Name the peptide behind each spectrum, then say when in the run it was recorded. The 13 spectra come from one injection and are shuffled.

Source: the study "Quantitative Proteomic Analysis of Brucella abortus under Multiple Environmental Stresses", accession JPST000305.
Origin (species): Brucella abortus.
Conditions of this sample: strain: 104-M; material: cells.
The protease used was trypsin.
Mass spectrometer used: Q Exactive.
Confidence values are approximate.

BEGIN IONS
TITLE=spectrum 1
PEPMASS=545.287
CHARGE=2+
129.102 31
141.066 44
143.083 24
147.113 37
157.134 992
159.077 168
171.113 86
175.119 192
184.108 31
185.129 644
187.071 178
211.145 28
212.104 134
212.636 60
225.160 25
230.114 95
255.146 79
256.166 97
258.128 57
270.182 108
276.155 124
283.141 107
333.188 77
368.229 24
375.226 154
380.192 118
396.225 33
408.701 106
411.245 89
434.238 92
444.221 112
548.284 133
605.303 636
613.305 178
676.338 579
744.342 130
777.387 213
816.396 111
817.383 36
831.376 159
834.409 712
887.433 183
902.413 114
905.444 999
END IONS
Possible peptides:
1) ALAGTAGNTSAR (almost certain)
What each peak is:
905.444 y10
157.134 a2
834.409 y9
185.129 b2
605.303 y6
676.338 y7
777.387 y8
175.119 y1
887.433 y10-H2O
159.077 int GT
212.104 int AGT-H2O
548.284 y5
380.192 y8-H2O++
444.221 y10-H2O++
816.396 y9-H2O
408.701 y9-H2O++
256.166 b3
230.114 int AGT
434.238 y4
333.188 y3
141.066 int GT-H2O
817.383 y9-NH3
396.225 b5-H2O
Probable co-eluting peptide: GEASMSDVHR/2 at m/z 544.74, with b2 187.071, y3 411.245, y5 613.305, y6 744.342, y7 831.376, y8 902.413
Eluted at 15.3 min

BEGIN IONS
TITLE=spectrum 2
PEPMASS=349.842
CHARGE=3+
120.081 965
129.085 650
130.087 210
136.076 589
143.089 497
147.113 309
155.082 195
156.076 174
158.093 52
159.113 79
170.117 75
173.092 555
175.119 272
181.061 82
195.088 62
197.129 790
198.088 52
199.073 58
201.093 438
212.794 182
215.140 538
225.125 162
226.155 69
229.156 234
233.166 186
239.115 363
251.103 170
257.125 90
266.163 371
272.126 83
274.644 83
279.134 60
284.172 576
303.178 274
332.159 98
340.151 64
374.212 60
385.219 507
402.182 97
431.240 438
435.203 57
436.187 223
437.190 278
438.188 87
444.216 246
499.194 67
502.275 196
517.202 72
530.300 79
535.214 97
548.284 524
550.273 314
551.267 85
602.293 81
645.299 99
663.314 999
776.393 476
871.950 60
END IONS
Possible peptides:
1) AAEIDYTHK (almost certain)
What each peak is:
663.314 y5
136.076 imm Y
284.172 y2
548.284 y4
385.219 y3
776.393 y6
266.163 y2-H2O
147.113 y1
444.216 y7-H2O++
130.087 y1-NH3
645.299 b6-H2O
332.159 y5++
272.126 b3
274.644 y4++
517.202 int DYTH
Eluted at 18.0 min

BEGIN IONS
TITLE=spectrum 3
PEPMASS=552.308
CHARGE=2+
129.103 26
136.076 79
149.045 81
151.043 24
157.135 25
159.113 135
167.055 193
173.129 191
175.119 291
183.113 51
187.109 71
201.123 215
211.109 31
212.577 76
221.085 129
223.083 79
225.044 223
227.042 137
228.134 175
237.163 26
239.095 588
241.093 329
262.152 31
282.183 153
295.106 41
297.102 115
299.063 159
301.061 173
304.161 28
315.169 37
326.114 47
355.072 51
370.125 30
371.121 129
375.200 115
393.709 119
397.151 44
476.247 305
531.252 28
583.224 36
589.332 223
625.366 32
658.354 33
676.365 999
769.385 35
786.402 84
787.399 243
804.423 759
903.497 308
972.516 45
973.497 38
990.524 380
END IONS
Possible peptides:
1) LSVQSLTAER (almost certain)
What each peak is:
676.365 y6
804.423 y7
990.524 y9
903.497 y8
476.247 y4
175.119 y1
787.399 y7-NH3
589.332 y5
201.123 b2
173.129 a2
228.134 int VQ
282.183 b3-H2O
159.113 int SV-CO
393.709 y7-H2O++
375.200 y3
187.109 int SV
183.113 b2-H2O
972.516 y9-H2O
973.497 y9-NH3
315.169 int SVQ
658.354 y6-H2O
304.161 y2
Eluted at 42.4 min

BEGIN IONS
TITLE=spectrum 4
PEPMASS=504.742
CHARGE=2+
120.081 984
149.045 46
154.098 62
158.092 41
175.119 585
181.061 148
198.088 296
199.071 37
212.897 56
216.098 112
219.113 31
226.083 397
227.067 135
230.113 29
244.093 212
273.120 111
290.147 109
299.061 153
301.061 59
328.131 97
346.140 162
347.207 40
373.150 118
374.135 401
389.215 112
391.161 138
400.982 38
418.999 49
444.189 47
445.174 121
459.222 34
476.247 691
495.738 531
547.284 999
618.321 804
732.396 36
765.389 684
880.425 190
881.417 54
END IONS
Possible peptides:
1) QDFAASVDR (almost certain)
What each peak is:
547.284 y5
120.081 imm F
618.321 y6
476.247 y4
765.389 y7
175.119 y1
495.738 parent-H2O++
374.135 b3-NH3
226.083 b2-H2O
244.093 b2
880.425 y8
391.161 b3
227.067 b2-NH3
445.174 b4-NH3
373.150 b3-H2O
216.098 a2
389.215 y3
273.120 y2-NH3
290.147 y2
444.189 b4-H2O
158.092 y1-NH3
459.222 y4-NH3
219.113 int FA
230.113 y4-NH3++
Eluted at 29.4 min

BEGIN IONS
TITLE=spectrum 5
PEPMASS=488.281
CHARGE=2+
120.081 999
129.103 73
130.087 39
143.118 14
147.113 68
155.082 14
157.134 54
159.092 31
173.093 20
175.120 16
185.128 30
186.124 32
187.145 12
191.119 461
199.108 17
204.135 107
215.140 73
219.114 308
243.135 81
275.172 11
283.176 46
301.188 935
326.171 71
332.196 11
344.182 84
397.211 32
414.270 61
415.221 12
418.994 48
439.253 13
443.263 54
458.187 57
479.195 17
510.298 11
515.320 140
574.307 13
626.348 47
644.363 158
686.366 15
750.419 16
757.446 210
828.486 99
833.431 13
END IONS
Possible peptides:
1) FALETLPGK (almost certain)
What each peak is:
120.081 imm F
301.188 y3
191.119 a2
219.114 b2
757.446 y7
644.363 y6
515.320 y5
204.135 y2
828.486 y8
344.182 int LET
243.135 int LE
215.140 int TL
129.103 y1-H2O
326.171 int LET-H2O
147.113 y1
414.270 y4
157.134 int AL-CO
626.348 y6-H2O
283.176 y3-H2O
130.087 y1-NH3
186.124 y2-H2O
185.128 int AL
155.082 int PG
415.221 int ALET
187.145 int TL-CO
332.196 b3
Eluted at 46.8 min

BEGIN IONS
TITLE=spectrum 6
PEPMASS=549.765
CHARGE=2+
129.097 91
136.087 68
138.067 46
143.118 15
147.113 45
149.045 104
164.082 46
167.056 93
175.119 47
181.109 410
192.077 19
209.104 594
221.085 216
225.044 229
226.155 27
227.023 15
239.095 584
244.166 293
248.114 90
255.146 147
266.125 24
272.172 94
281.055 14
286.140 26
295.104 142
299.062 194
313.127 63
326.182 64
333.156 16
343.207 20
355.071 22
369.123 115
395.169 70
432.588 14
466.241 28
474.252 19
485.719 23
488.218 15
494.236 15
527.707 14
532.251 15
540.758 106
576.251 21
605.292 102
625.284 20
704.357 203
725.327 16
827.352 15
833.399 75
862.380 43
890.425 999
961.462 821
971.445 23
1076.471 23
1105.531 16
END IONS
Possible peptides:
1) HAGEVMMAPR (almost certain)
What each peak is:
890.425 y8
961.462 y9
209.104 b2
181.109 a2
704.357 y6
255.146 y2-NH3
540.758 parent-H2O++
605.292 y5
272.172 y2
248.114 b3-H2O
833.399 y7
395.169 b4
326.182 y3-NH3
175.119 y1
466.241 a5
286.140 int GEV
266.125 b3
343.207 y3
625.284 b6
474.252 y4
827.352 b8
494.236 b5
Eluted at 21.5 min

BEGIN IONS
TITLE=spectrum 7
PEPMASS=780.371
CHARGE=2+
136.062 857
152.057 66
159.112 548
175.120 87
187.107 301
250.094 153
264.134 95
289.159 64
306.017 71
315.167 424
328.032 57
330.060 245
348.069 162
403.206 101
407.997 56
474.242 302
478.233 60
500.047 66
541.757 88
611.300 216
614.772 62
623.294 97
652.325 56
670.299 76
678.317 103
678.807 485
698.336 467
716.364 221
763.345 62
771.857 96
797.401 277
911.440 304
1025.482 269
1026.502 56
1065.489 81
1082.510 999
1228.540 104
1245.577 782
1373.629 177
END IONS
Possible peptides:
1) SVQYGNNVSHANNR (almost certain)
What each peak is:
1082.510 y10
1245.577 y11
159.112 a2
678.807 y12-NH3++
698.336 y6
315.167 b3
911.440 y8
474.242 y4
187.107 b2
797.401 y7
1025.482 y9
611.300 y5
1373.629 y12
1228.540 y11-NH3
678.317 y12-H2O++
403.206 y3
623.294 y11++
771.857 parent-NH3++
541.757 y10++
175.120 y1
1065.489 y10-NH3
289.159 y2
614.772 y11-NH3++
763.345 b7
478.233 b4
Eluted at 14.9 min

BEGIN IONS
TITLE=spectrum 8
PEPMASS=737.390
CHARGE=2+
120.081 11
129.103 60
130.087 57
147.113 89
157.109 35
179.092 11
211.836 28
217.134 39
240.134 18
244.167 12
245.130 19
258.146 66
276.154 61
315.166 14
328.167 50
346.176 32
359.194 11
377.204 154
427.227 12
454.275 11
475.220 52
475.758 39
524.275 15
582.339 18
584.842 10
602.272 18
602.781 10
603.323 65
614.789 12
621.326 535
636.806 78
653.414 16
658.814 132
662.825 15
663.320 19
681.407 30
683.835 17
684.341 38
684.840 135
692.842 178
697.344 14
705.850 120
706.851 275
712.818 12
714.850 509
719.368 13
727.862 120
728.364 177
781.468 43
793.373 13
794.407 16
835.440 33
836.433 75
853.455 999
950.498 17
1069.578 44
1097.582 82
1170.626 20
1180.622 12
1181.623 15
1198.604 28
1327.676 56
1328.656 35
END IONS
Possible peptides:
1) RPTVQVGDPFTEK (almost certain)
What each peak is:
853.455 b8
621.326 y5
377.204 y3
147.113 y1
1097.582 b10
836.433 b8-NH3
258.146 y2-H2O
603.323 y5-H2O
276.154 y2
129.103 y1-H2O
130.087 y1-NH3
1327.676 b12
475.220 int PFTE
328.167 int PFT-H2O
1069.578 a10
217.134 int PF-CO
475.758 b9++
835.440 b8-H2O
346.176 int PFT
681.407 b6
1198.604 b11
1170.626 a11
245.130 int PF
582.339 b5
950.498 b9
653.414 a6
1181.623 b11-H2O iso1
524.275 y4
793.373 y7
1180.622 b11-H2O
427.227 b8++
120.081 imm F
454.275 b4
359.194 y3-H2O
Eluted at 40.6 min

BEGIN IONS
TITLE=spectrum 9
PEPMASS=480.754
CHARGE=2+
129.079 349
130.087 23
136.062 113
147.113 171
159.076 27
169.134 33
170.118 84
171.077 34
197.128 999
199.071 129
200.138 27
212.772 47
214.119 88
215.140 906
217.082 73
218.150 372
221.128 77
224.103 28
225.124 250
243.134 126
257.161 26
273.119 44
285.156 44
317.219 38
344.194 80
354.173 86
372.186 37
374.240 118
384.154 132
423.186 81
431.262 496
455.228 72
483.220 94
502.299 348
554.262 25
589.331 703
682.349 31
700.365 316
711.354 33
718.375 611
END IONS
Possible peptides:
1) EIESAGGVAK (almost certain)
What each peak is:
215.140 a2
589.331 y7
718.375 y8
431.262 y5
218.150 y2
502.299 y6
700.365 y8-H2O
225.124 b2-H2O
147.113 y1
199.071 int ES-H2O
243.134 b2
374.240 y4
214.119 int GGV
217.082 int ES
285.156 int AGGV
273.119 int SAGG
317.219 y3
200.138 y2-H2O
159.076 int SA
130.087 y1-NH3
Eluted at 17.2 min

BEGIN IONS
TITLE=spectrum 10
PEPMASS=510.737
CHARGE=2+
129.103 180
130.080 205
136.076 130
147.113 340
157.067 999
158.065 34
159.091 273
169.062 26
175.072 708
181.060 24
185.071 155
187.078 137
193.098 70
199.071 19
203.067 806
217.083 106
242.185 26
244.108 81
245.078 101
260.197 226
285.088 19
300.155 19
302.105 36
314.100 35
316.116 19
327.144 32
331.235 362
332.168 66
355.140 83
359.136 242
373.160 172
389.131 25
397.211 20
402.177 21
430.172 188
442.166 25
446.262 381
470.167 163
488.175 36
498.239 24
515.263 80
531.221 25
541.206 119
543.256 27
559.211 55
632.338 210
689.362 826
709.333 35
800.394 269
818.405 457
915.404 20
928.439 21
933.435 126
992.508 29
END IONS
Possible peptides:
1) SDEGWDALK (almost certain)
What each peak is:
689.362 y6
203.067 b2
175.072 a2
818.405 y7
446.262 y4
331.235 y3
147.113 y1
159.091 imm W
800.394 y7-H2O
359.136 int GWD
260.197 y2
632.338 y5
430.172 int GWDA
129.103 y1-H2O
933.435 y8
217.083 int DE-CO
245.078 int DE
244.108 int GW
488.175 int DEGW
314.100 b3-H2O
242.185 y2-H2O
389.131 b4
300.155 int DAL
Eluted at 41.6 min

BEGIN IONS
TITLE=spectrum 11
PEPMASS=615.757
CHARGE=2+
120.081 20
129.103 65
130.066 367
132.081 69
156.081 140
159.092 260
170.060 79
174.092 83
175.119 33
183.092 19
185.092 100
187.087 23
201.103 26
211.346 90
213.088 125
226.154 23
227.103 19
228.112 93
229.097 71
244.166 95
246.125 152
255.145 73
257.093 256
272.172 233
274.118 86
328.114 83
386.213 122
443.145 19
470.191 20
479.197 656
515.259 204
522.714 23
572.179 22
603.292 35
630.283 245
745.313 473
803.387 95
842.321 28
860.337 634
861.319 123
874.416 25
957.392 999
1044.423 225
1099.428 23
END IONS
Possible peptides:
1) WSPDDDENPR (almost certain)
What each peak is:
957.392 y8
479.197 y8++
860.337 y7
745.313 y6
159.092 imm W
630.283 y5
272.172 y2
1044.423 y9
515.259 y4
246.125 a2
213.088 int PD
386.213 y3
185.092 int SP
274.118 b2
328.114 int PDD
255.145 y2-NH3
175.119 y1
842.321 y7-H2O
522.714 y9++
572.179 int PDDDE
470.191 y8-H2O++
Eluted at 27.0 min

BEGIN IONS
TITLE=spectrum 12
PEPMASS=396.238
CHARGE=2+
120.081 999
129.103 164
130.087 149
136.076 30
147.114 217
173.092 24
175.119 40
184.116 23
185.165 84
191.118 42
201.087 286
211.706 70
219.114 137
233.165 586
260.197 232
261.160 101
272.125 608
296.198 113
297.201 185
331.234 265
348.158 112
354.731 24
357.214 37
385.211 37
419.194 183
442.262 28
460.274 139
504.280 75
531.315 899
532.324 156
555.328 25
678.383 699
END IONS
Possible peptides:
1) LFAEALK (almost certain)
What each peak is:
120.081 imm F
531.315 y5
678.383 y6
272.125 int AEA
233.165 a2
201.087 int AE
331.234 y3
260.197 y2
147.114 y1
419.194 int FAEA
129.103 y1-H2O
130.087 y1-NH3
460.274 y4
219.114 int FA
348.158 int FAE
261.160 b2
191.118 int FA-CO
385.211 int AEAL
442.262 y4-H2O
173.092 int AE-CO
Eluted at 40.6 min

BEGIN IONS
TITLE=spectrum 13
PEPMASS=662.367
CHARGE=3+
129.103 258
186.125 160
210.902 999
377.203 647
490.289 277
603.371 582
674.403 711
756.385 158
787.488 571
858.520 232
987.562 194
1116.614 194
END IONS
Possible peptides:
1) GKDPASVTLEEALALITEK (almost certain)
What each peak is:
674.403 y6
377.203 y3
603.371 y5
787.488 y7
490.289 y4
129.103 y1-H2O
858.520 y8
1116.614 y10
987.562 y9
186.125 b2
756.385 b8
Eluted at 78.5 min